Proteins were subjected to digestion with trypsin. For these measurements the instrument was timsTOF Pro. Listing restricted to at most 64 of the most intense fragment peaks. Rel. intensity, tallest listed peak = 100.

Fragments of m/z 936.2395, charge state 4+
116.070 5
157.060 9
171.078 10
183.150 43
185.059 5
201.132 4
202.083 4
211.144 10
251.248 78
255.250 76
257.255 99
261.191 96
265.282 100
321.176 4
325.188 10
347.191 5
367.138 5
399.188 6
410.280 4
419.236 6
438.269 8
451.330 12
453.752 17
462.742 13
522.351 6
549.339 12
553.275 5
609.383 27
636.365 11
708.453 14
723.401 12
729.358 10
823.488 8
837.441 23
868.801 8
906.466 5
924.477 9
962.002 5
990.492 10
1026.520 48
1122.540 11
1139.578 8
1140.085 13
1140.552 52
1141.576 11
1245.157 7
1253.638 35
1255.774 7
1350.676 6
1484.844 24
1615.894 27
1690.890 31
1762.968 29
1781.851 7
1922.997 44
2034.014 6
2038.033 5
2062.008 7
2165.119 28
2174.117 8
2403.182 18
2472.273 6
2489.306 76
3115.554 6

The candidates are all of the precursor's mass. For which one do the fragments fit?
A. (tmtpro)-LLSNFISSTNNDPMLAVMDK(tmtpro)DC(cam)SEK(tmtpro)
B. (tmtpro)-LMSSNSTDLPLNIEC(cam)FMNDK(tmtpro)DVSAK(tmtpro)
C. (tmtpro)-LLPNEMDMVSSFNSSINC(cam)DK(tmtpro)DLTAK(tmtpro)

B, that is, (tmtpro)-LMSSNSTDLPLNIEC(cam)FMNDK(tmtpro)DVSAK(tmtpro). Matches (b and y ions) = 0 for A, 25 for B and 1 for C.

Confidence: 99%
What each peak is: LP-CO internal at 183.150 | SN internal at 202.083 | LP internal at 211.144 | PLN internal at 325.188 | LPLN internal at 438.269 | y2 at 522.351 | b2 at 549.339 | y3 at 609.383 | b3 at 636.365 | y4 at 708.453 | b4 at 723.401 | y5 at 823.488 | b5 at 837.441 | y18^3 at 906.466 | b6 at 924.477 | y11^2 at 962.002 | y12^2 at 1026.520 | b8-H2O at 1122.540 | y14^2 at 1140.085 | b8 at 1140.552 | y16^2 at 1245.157 | b9 at 1253.638 | y6 at 1255.774 | b10 at 1350.676 | y8 at 1484.844 | y9 at 1615.894 | b13 at 1690.890 | y10 at 1762.968 | y11 at 1922.997 | y12-H2O at 2034.014 | y13 at 2165.119 | y16-NH3 at 2472.273 | y16 at 2489.306 | b22-H2O at 3115.554